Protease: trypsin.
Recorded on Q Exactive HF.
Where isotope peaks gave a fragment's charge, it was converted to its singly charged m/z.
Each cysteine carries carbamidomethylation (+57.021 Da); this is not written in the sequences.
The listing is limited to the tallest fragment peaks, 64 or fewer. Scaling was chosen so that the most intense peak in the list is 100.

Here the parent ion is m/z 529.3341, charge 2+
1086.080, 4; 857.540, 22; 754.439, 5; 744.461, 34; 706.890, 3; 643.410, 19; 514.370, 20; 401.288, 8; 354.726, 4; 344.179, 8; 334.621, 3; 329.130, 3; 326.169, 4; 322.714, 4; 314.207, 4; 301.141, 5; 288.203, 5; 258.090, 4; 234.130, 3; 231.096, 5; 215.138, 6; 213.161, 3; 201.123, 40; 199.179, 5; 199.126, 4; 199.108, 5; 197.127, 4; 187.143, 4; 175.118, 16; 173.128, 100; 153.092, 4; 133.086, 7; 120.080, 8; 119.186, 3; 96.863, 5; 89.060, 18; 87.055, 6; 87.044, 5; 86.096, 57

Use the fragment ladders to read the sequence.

In neutral form, the 2+ precursor at m/z 529.3341 has a mass of 1056.654 Da.

y ladder as read from the C-terminus, with water plus a proton (19.018) as the base:
y1 175.118: +156.100 = R
y2 288.203: +113.085 = L/I
y3 401.288: +113.085 = L/I
y4 514.370: +113.082 = L/I
y5 643.410: +129.040 = E
y6 744.461: +101.051 = T
y7 857.540: +113.079 = L/I
Step from the last y ion to MH+: 200.12 = a gap that may be L/I + S, or T + V (this step gives no order)

b ions read from the N-terminal end; the starting point is a proton (1.007):
b2 201.123: +200.116 = a gap that may be L/I + S, or T + V (this step gives no order)
b3 314.207: +113.084 = L/I

These steps get as far as <gap 200.116>LTELLLR, leaving the gaps open. L = Leu or Ile.

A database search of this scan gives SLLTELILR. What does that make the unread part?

200.116 Da is SL, whose residues add up to 200.116.
The peptide's calculated mass is 1056.654 Da.

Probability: 99%
Fragment assignments: 86.10 Imm-L/I | 173.13 a2 | 175.12 y1 | 187.14 internal LT-CO | 197.13 internal LT-H2O | 201.12 b2 | 215.14 internal LT | 231.10 internal TE | 288.20 y2 | 314.21 b3 | 326.17 internal LTE-H2O | 344.18 internal LTE | 401.29 y3 | 514.37 y4 | 643.41 y5 | 744.46 y6 | 857.54 y7